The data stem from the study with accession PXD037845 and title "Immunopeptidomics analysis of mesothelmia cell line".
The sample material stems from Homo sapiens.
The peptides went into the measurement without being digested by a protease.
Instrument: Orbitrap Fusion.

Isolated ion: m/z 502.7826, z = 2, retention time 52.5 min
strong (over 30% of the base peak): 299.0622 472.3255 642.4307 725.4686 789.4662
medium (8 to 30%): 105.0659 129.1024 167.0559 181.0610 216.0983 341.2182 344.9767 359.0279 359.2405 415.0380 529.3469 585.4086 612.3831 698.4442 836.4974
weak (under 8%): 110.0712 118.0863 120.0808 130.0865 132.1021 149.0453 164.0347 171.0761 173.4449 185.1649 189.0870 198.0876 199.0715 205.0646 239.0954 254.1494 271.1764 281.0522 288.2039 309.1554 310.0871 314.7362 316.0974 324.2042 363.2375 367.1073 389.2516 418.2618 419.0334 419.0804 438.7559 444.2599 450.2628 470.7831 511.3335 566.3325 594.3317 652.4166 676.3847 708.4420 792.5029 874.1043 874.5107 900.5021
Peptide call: SQM(+15.99)GLLARL
Assignment confidence: 99%
PTMs: oxidation on M3 | Elemental formula: C42H77N13O13S | Precursor mass error: +2.2 ppm | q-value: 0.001 | Protein match: Centrosomal protein of 104 kDa (CEP104, O60308) | Protein's organism: Homo sapiens
Labelled peaks: y1 = 132.10, b2-H2O = 198.09, b2-NH3 = 199.07, b2 = 216.10, y2-NH3 = 271.18, y2 = 288.20, y3 = 359.24, precursor-CH4SO 2+ = 470.78, y4 = 472.33, y5 = 585.41, y6 = 642.43, y7-CH4SO = 725.47, y7 = 789.47, y8-NH3 = 900.50